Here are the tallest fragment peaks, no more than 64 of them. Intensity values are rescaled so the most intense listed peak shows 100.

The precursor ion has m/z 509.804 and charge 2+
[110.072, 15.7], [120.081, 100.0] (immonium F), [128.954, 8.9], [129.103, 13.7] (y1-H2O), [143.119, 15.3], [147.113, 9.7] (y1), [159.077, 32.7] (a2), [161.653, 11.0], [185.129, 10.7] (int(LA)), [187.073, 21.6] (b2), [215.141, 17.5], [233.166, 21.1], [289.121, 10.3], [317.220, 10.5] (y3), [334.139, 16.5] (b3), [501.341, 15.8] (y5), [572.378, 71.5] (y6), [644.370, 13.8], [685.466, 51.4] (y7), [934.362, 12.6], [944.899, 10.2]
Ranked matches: {"DAFLALAVAK": "firm"}
PTMs: none; Molecular formula: C48H79N11O13; Calculated monoisotopic mass: 1017.5859 Da; Matched intensity: 72%; From protein: Molybdopterin oxidoreductase (C3Y92_09795, A0A4P6HN99); Residues: 228-237; Precursor neutral mass: 1017.593 Da; Stretches of unproven order: D1-A2, L6-A7, V8-A9

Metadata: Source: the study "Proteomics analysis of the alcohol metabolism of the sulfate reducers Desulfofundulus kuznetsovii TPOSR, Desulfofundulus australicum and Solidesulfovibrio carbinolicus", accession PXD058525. The proteins were cleaved with trypsin. MS instrument: Orbitrap Exploris 480 | fragmentation: HCD.